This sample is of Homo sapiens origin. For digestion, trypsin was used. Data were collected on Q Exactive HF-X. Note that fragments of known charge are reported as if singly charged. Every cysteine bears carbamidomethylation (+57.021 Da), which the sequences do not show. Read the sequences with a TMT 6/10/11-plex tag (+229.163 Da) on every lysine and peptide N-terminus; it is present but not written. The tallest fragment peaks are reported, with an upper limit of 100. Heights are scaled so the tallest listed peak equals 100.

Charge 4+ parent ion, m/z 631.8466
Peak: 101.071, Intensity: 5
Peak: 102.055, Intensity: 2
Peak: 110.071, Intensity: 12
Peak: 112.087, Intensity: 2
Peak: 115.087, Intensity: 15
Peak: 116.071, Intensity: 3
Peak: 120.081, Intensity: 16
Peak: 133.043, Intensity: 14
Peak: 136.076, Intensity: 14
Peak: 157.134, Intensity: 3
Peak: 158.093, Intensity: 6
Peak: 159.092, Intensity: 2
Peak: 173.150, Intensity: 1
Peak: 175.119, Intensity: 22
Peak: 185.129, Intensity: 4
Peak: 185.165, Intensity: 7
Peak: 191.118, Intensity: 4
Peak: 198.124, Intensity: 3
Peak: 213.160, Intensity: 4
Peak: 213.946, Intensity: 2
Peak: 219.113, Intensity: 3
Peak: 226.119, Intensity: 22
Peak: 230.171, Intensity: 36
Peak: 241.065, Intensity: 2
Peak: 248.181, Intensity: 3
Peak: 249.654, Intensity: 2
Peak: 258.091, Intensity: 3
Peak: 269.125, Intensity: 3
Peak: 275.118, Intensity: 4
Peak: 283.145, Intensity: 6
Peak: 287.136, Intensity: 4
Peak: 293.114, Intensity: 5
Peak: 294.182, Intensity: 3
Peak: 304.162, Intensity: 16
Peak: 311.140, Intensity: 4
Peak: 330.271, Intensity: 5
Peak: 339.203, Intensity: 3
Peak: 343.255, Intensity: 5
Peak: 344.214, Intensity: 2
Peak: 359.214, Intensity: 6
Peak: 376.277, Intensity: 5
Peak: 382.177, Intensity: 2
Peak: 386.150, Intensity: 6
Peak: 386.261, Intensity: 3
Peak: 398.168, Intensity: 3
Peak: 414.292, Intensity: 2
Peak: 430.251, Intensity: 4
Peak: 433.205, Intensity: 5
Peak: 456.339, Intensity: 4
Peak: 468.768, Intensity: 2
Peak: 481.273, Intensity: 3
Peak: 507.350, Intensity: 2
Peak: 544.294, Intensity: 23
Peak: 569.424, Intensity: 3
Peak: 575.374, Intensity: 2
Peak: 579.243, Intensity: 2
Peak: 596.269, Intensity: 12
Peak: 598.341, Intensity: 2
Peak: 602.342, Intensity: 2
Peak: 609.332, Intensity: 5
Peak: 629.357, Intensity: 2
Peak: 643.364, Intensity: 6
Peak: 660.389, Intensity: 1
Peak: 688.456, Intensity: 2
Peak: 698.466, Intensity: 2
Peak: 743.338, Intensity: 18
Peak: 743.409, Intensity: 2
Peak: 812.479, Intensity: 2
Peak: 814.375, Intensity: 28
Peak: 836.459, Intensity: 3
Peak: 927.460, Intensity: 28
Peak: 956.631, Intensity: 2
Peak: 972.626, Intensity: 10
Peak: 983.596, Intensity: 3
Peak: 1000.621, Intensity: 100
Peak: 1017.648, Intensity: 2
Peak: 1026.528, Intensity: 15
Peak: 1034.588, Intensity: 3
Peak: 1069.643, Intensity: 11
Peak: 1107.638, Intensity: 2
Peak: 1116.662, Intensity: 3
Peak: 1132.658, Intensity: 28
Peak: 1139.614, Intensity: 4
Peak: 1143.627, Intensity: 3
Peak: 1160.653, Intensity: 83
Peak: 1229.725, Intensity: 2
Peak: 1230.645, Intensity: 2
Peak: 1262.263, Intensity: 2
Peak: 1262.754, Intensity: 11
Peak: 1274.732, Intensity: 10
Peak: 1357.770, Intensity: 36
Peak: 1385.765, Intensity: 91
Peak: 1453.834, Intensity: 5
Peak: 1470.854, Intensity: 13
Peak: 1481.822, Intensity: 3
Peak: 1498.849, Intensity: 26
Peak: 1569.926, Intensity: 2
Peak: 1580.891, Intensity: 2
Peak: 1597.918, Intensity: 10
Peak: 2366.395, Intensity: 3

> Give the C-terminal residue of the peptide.
The residue is arginine (R).

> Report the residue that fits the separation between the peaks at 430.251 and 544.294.
A difference of 114.043 is observed; it matches asparagine (N), residue mass 114.043.

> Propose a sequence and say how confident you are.
EANVKCPQIVIAFYEER, 0.99

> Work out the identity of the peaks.
175.119 y1 | 304.162 y2 | 433.205 y3 | 596.269 y4 | 743.338 y5 | 814.375 y6 | 927.460 y7 | 1026.528 y8 | 1139.614 y9 | 359.214 b1 | 430.251 b2 | 544.294 b3 | 643.364 b4 | 1000.621 b5 | 1160.653 b6 | 629.357 b7²⁺ | 1385.765 b8 | 1498.849 b9 | 1597.918 b10 | 158.093 y1-NH3 | 287.136 y2-NH3 | 579.243 y4-NH3 | 983.596 b5-NH3 | 1143.627 b6-NH3 | 1481.822 b9-NH3 | 1580.891 b10-NH3 | 972.626 a5 | 1132.658 a6 | 1357.770 a8 | 1470.854 a9 | 1569.926 a10 | 157.134 internal IA-CO | 185.129 internal IA | 185.165 internal IV-CO | 191.118 internal AF-CO | 198.124 internal PQ-CO | 213.160 internal IV | 219.113 internal AF | 226.119 internal PQ | 258.091 internal CP | 283.145 internal FY-CO | 293.114 internal YE | 311.140 internal FY | 339.203 internal PQI | 382.177 internal AFY | 386.150 internal CPQ | 743.409 internal KCPQ | 101.071 Imm-Q | 102.055 Imm-E | 112.087 Imm-R-NH3 | 120.081 Imm-F | 133.043 Imm-C(cam) | 136.076 Imm-Y | 230.171 whole tag

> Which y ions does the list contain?
y1, y2, y3, y4, y5, y6, y7, y8 and y9.

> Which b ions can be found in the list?
b1, b2, b3, b4, b5, b6, b7, b8, b9 and b10.

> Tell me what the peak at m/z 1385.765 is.
m/z 1385.765 is identified as b8, representing the first 8 residues (EANVKCPQ), charge 1+.

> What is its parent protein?
Chromobox protein homolog 5 (CBX5, P45973), residues 155 to 171.